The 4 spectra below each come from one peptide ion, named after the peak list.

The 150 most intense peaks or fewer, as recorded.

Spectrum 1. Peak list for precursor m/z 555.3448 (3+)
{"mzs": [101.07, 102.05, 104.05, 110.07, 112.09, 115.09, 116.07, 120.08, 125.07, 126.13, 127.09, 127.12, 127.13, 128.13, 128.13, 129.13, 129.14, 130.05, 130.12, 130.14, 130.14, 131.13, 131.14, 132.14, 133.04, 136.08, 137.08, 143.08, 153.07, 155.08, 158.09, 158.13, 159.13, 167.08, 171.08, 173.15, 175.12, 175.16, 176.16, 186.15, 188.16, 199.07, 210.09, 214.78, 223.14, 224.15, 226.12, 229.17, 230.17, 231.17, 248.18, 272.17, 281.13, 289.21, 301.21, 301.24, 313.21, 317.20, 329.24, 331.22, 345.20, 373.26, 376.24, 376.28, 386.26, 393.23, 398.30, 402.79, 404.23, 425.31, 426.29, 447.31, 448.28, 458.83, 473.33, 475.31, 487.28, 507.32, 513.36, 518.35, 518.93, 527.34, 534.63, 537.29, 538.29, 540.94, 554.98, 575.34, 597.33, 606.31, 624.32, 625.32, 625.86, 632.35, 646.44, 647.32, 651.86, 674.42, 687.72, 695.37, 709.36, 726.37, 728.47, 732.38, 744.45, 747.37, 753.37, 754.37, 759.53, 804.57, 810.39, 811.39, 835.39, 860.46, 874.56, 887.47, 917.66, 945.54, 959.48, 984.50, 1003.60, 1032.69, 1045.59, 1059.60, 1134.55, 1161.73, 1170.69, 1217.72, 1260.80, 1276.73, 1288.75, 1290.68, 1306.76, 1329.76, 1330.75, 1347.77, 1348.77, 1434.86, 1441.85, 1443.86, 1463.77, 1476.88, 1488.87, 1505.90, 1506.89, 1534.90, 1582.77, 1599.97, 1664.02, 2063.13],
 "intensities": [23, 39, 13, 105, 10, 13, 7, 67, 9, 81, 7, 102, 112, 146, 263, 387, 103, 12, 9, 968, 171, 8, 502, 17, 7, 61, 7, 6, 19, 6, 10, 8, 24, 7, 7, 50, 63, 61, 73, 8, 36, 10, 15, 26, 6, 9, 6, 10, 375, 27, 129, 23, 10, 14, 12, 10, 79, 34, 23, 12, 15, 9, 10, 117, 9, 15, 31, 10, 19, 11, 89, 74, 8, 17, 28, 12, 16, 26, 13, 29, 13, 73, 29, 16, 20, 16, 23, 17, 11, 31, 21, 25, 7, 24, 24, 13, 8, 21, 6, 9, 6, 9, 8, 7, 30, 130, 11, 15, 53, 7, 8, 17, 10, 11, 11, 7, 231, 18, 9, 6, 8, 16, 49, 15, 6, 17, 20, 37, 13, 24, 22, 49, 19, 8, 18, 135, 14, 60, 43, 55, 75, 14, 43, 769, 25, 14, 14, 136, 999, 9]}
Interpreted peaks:
376.28,y(1)
447.31,y(2)
804.57,y(3)
402.79,y(3)^2
917.66,y(4)
1032.69,y(5)
1161.73,y(6)
1260.80,y(7)
674.42,y(8)^2
317.20,b(1)
404.23,b(2)
632.35,b(4)
747.37,b(5)
860.46,b(6)
1217.72,b(7)
1288.75,b(8)
289.21,a(1)
376.24,a(2)
475.31,a(3)
1664.02,precursor
102.05,imm(E)
230.17,whole tag
126.13,tag reporter
127.12,tag reporter
127.13,tag reporter
128.13,tag reporter
128.13,tag reporter
129.13,tag reporter
129.14,tag reporter
130.14,tag reporter
130.14,tag reporter
131.14,tag reporter
132.14,tag reporter isotope
231.17,whole tag isotope
Proposed peptide: [+229.1629]-SSVEDIK[+229.1629]AK[+229.1629], probability 85%
Elemental formula: C65[13C]12H133N14[15N]3O22
Calculated mass: 1663.0125 Da
Explained intensity: 58%

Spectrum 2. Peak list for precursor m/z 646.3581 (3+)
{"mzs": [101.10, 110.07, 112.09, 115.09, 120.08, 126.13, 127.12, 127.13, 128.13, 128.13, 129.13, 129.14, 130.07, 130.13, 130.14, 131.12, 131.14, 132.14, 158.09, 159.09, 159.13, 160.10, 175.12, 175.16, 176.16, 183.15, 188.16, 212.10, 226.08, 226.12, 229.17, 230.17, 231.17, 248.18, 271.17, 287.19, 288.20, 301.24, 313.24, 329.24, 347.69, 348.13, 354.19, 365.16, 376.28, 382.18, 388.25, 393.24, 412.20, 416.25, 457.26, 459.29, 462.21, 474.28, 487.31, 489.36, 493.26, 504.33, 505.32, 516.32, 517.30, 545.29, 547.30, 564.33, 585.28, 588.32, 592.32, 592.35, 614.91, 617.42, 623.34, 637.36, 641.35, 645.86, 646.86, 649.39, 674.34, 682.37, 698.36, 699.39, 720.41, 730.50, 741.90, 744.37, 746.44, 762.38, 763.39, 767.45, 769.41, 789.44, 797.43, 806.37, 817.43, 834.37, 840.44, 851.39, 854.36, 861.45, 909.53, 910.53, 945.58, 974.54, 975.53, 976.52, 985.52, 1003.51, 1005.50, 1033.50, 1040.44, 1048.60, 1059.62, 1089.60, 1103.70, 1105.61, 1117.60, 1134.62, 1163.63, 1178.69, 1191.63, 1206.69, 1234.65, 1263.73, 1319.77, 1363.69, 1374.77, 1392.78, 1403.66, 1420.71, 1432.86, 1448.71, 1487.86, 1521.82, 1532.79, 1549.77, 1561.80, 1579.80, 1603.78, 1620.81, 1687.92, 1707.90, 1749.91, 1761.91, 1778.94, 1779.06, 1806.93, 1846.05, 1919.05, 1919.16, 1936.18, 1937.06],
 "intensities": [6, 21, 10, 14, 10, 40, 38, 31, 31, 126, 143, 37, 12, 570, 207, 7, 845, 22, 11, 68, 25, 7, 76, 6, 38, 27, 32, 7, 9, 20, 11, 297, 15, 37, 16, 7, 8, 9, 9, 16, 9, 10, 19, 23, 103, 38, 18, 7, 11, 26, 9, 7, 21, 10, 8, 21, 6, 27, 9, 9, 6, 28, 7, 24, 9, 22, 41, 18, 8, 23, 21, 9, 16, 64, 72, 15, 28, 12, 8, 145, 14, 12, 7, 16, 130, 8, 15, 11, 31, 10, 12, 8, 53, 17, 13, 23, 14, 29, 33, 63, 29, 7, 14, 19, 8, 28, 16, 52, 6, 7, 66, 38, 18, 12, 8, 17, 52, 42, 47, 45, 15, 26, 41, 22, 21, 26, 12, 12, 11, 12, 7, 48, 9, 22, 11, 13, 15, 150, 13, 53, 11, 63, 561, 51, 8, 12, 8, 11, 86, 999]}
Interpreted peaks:
376.28,y(1)
489.36,y(2)
649.39,y(3)
746.44,y(4)
1103.70,y(5)
1263.73,y(6)
1392.78,y(7)
1521.82,y(8)
416.25,b(1)
545.29,b(2)
674.34,b(3)
834.37,b(4)
1191.63,b(5)
1448.71,b(7)
1561.80,b(8)
1374.77,y(7)-H2O
388.25,a(1)
517.30,a(2)
806.37,a(4)
1163.63,a(5)
1420.71,a(7)
1937.06,precursor
159.09,imm(W)
230.17,whole tag
126.13,tag reporter
127.12,tag reporter
127.13,tag reporter
128.13,tag reporter
128.13,tag reporter
129.13,tag reporter
129.14,tag reporter
130.13,tag reporter
130.14,tag reporter
131.14,tag reporter
132.14,tag reporter isotope
160.10,imm(W) isotope
231.17,whole tag isotope
Proposed peptide: [+229.1629]-WEEC[+57.0215]K[+229.1629]PC[+57.0215]LK[+229.1629], probability 90%
Elemental formula: C78[13C]12H144N17[15N]3O22S2
Calculated mass: 1936.0519 Da
Explained intensity: 57%

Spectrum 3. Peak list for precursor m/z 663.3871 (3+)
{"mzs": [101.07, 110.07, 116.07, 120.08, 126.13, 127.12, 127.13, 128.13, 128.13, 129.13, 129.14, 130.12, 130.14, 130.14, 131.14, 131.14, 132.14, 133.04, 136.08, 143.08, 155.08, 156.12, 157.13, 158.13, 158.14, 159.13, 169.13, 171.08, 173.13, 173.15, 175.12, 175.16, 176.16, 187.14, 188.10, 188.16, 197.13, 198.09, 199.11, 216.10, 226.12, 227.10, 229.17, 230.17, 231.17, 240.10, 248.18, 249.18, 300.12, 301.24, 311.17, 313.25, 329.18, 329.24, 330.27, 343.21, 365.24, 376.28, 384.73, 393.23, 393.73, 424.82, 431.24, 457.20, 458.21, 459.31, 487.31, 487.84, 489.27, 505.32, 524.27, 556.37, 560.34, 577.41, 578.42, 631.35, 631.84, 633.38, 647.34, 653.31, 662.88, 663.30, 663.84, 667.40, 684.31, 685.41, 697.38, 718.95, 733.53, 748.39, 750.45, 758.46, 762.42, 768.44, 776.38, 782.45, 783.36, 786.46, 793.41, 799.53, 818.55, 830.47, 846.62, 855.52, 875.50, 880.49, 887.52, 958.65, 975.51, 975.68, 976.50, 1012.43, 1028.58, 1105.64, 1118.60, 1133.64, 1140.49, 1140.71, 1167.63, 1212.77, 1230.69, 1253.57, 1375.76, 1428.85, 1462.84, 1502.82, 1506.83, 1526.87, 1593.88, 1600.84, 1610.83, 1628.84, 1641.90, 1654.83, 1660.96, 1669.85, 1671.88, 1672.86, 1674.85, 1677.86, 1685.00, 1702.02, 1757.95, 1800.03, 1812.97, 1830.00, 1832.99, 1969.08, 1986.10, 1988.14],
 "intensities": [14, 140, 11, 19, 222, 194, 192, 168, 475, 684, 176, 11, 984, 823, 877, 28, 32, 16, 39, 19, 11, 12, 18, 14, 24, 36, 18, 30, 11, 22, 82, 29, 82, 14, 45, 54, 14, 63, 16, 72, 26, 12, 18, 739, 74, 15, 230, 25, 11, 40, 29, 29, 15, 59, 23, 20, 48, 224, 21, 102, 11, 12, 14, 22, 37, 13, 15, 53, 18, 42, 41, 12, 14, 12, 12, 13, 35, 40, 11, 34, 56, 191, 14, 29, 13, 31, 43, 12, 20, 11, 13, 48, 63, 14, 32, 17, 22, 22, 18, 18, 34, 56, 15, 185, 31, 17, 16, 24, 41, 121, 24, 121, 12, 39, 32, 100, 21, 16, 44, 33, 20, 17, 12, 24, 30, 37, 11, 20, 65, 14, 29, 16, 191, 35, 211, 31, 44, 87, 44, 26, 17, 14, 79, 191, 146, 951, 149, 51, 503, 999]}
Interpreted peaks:
758.46,y(5)
855.52,y(6)
1212.77,y(7)
1428.85,y(9)
750.45,y(10)^2
830.47,y(11)^2
329.24,b(1)
489.27,b(2)
647.34,b(4)
776.38,b(5)
1133.64,b(6)
1230.69,b(7)
1685.00,b(9)
1800.03,b(10)
1641.90,y(11)-H2O
301.24,a(1)
748.39,a(5)
1105.64,a(6)
1988.14,precursor
133.04,imm(C(cam))
230.17,whole tag
126.13,tag reporter
127.12,tag reporter
127.13,tag reporter
128.13,tag reporter
128.13,tag reporter
129.13,tag reporter
129.14,tag reporter
130.14,tag reporter
130.14,tag reporter
131.14,tag reporter
131.14,tag reporter
132.14,tag reporter isotope
231.17,whole tag isotope
Proposed peptide: [+229.1629]-VC[+57.0215]ASEK[+229.1629]PPK[+229.1629]DLG, probability 90%
Elemental formula: C79[13C]12H153N18[15N]3O25S
Calculated mass: 1987.1381 Da
Explained intensity: 57%

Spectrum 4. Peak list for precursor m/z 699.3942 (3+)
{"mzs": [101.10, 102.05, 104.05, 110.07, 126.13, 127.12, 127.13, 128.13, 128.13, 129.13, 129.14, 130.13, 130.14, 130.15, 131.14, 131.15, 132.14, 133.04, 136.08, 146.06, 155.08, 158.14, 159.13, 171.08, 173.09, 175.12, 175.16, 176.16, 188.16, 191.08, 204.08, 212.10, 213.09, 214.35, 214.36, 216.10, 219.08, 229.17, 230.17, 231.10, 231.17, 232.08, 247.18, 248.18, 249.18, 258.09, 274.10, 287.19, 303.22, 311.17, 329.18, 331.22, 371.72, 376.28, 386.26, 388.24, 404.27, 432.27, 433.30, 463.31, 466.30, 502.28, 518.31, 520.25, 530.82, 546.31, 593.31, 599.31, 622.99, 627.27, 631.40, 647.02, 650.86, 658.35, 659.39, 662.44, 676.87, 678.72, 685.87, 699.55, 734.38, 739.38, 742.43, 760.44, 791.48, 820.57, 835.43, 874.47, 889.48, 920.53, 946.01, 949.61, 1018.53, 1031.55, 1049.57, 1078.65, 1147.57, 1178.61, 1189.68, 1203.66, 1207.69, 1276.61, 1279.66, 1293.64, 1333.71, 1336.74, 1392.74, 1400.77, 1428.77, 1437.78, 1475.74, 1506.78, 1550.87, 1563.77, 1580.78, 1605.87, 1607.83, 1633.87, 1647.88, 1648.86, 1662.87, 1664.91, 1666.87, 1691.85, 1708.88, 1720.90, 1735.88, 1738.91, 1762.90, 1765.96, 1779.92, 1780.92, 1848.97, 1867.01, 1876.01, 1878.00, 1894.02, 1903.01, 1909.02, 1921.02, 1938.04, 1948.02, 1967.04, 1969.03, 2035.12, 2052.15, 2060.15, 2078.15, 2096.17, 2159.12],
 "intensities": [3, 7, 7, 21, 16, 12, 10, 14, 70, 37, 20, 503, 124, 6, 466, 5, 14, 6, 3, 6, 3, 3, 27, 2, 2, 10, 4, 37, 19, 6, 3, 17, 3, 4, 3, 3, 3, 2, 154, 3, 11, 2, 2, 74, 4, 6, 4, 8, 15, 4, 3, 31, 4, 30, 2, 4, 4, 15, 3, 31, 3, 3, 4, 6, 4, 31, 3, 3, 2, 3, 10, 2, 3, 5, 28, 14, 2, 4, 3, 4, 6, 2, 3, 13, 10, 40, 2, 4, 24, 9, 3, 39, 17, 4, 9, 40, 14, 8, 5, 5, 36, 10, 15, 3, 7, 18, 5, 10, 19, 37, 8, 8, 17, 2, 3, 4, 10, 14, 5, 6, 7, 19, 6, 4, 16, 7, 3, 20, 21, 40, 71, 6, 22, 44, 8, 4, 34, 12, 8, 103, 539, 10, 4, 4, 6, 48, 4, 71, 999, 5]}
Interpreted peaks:
376.28,y(1)
463.31,y(2)
820.57,y(3)
949.61,y(4)
1078.65,y(5)
1207.69,y(6)
1336.74,y(7)
1437.78,y(8)
1550.87,y(9)
1664.91,y(10)
1765.96,y(11)
331.22,b(1)
432.27,b(2)
546.31,b(3)
659.39,b(4)
760.44,b(5)
889.48,b(6)
1018.53,b(7)
1147.57,b(8)
1276.61,b(9)
1633.87,b(10)
1720.90,b(11)
466.30,y(4)-H2O^2
530.82,y(5)-H2O^2
1189.68,y(6)-H2O
1647.88,y(10)-NH3
874.47,y(11)-H2O^2
742.43,b(5)-H2O
303.22,a(1)
404.27,a(2)
518.31,a(3)
631.40,a(4)
1605.87,a(10)
2096.17,precursor
102.05,imm(E)
230.17,whole tag
126.13,tag reporter
127.12,tag reporter
127.13,tag reporter
128.13,tag reporter
128.13,tag reporter
129.13,tag reporter
129.14,tag reporter
130.13,tag reporter
130.14,tag reporter
130.15,tag reporter
131.14,tag reporter
131.15,tag reporter
132.14,tag reporter isotope
231.17,whole tag isotope
Proposed peptide: [+229.1629]-TTNLTEEEEK[+229.1629]SK[+229.1629], probability 99%
Elemental formula: C81[13C]12H157N18[15N]3O32
Calculated mass: 2095.1617 Da
Explained intensity: 66%

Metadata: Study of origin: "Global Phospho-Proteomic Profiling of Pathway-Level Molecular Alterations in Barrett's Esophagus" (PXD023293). Source organism: Homo sapiens. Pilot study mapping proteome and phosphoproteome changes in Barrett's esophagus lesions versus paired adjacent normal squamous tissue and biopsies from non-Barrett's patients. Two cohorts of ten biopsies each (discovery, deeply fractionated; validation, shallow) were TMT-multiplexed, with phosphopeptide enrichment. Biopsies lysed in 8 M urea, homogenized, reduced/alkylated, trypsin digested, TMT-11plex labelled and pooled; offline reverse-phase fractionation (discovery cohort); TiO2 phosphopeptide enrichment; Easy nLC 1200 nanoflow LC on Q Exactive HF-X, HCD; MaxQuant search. The protein sample was treated with trypsin for digestion. Mass spectrometer used: Q Exactive HF-X. Note that fragments of known charge are reported as if singly charged.